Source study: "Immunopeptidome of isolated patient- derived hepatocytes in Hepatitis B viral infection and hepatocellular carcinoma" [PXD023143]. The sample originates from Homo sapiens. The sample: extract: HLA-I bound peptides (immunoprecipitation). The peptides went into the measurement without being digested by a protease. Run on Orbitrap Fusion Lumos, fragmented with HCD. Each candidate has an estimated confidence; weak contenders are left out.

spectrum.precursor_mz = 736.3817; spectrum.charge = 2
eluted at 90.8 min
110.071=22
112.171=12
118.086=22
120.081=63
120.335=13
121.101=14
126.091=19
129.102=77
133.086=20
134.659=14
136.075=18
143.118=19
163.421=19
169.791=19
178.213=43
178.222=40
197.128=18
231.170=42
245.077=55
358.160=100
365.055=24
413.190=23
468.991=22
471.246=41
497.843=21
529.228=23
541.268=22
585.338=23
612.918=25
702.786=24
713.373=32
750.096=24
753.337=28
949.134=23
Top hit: DELILEGNDIELV
Chance of being right: 0.99
Monoisotopic mass: 1470.7454 Da | Matched intensity: 29% | Bond coverage: 6 of 12 | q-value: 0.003 | Protein match: Large ribosomal subunit protein uL6 (RPL9, P32969) | Order taken from the database: D1-E2, L5-E6, G7-E11
Assigned peaks:
  118.086 y1
  231.170 y2
  245.077 b2
  358.160 b3
  471.246 b4
  713.373 b6